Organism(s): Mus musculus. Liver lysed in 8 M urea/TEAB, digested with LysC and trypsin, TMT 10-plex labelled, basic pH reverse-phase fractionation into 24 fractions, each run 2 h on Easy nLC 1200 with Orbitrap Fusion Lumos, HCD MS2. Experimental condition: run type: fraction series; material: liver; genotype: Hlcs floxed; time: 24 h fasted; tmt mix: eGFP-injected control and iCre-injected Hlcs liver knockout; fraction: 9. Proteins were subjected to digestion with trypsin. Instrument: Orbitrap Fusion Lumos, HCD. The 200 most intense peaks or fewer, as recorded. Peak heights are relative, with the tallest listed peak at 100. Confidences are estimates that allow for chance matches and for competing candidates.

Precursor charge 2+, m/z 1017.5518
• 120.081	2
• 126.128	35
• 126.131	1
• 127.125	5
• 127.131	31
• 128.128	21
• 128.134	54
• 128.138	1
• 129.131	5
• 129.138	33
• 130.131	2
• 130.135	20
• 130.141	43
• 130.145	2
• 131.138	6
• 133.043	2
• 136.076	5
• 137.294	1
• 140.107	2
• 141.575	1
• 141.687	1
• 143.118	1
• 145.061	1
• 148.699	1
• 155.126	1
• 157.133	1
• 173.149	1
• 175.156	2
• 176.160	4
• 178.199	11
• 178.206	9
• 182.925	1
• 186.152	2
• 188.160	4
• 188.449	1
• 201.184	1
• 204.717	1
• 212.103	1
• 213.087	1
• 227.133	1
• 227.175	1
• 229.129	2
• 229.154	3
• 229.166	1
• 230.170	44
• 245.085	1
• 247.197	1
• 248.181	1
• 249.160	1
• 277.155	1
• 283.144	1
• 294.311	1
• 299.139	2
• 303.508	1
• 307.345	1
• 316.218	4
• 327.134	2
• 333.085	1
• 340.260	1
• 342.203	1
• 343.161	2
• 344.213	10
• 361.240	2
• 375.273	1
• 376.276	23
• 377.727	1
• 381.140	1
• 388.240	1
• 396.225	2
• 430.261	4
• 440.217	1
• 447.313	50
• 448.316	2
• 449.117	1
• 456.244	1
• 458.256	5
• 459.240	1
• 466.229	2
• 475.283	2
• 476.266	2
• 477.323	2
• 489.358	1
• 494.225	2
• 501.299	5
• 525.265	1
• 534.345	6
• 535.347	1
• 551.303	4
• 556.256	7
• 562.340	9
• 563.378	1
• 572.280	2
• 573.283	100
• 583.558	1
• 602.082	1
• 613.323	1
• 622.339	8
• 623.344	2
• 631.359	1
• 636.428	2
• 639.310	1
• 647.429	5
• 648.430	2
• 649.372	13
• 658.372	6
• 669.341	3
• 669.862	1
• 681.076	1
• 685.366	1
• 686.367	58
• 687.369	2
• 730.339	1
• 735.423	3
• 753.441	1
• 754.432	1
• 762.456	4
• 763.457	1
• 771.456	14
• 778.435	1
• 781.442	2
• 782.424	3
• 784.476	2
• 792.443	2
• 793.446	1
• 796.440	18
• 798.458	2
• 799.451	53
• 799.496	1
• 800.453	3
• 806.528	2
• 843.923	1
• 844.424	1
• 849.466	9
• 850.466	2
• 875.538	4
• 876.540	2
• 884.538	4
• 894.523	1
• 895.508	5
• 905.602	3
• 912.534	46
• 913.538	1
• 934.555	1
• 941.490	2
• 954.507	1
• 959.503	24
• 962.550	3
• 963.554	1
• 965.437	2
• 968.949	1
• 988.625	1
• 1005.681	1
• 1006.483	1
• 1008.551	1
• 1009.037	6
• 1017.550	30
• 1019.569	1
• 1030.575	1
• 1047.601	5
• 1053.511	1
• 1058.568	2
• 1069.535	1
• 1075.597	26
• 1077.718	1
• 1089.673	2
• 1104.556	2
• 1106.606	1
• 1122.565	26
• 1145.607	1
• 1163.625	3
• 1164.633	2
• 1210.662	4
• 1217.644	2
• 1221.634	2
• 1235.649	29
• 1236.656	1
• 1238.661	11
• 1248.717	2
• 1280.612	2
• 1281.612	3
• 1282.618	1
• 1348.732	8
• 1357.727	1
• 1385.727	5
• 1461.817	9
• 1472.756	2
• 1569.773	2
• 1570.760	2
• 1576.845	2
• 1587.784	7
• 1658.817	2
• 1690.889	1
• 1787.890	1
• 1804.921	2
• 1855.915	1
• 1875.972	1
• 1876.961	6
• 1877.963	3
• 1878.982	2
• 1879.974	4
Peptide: [TMT6plex]-NNDLILYYFSDAK[TMT6plex], 0.99
Modified residues: a TMT 6/10/11-plex tag on the N-terminus and a TMT 6/10/11-plex tag on K13
Molecular formula: C89[13C]8H146N18[15N]2O27
Backbone bonds with an ion: 12 of 12
From protein: Long-chain-fatty-acid--CoA ligase 5 (Acsl5, Q8JZR0)
Position in protein: 63-75
Organism: Mus musculus
Precursor neutral mass: 2033.089 Da
Order taken from the database: none
Annotation: 376.276 is y1; 447.313 is y2; 562.340 is y3; 649.372 is y4; 796.440 is y5; 959.503 is y6; 1122.565 is y7; 1235.649 is y8; 1348.732 is y9; 1461.817 is y10; 1576.845 is y11; 1690.889 is y12; 344.213 is b1; 458.256 is b2; 573.283 is b3; 686.367 is b4; 799.451 is b5; 912.534 is b6; 1075.597 is b7; 1238.661 is b8; 1385.727 is b9; 1472.756 is b10; 1587.784 is b11; 1658.817 is b12; 631.359 is y4-H2O; 778.435 is y5-H2O; 941.490 is y6-H2O; 1104.556 is y7-H2O; 1217.644 is y8-H2O; 556.256 is b3-NH3; 669.341 is b4-NH3; 781.442 is b5-H2O; 782.424 is b5-NH3; 894.523 is b6-H2O; 895.508 is b6-NH3; 1058.568 is b7-NH3; 1221.634 is b8-NH3; 1569.773 is b11-H2O; 316.218 is a1; 430.261 is a2; 658.372 is a4; 771.456 is a5; 884.538 is a6; 1047.601 is a7; 1210.662 is a8; 1357.727 is a9; 1008.551 is parent-H2O^2+; 1009.037 is parent-NH3^2+; 1017.550 is parent^2+; 227.175 is int. LI; 249.160 is int. LY-CO; 277.155 is int. LY; 299.139 is int. YY-CO; 327.134 is int. YY; 340.260 is int. LIL; 342.203 is int. DLI; 343.161 is int. NDL; 440.217 is int. LYY; 456.244 is int. NDLI; 120.081 is Imm-F; 136.076 is Imm-Y; 230.170 is whole tag; 126.128 is reporter; 126.131 is reporter; 127.125 is reporter; 127.131 is reporter; 128.128 is reporter; 128.134 is reporter; 128.138 is reporter; 129.131 is reporter; 129.138 is reporter; 130.131 is reporter; 130.135 is reporter; 130.141 is reporter; 130.145 is reporter; 131.138 is reporter; 448.316 is y2 13C; 687.369 is b4 13C; 800.453 is b5 13C; 913.538 is b6 13C; 1236.656 is y8 13C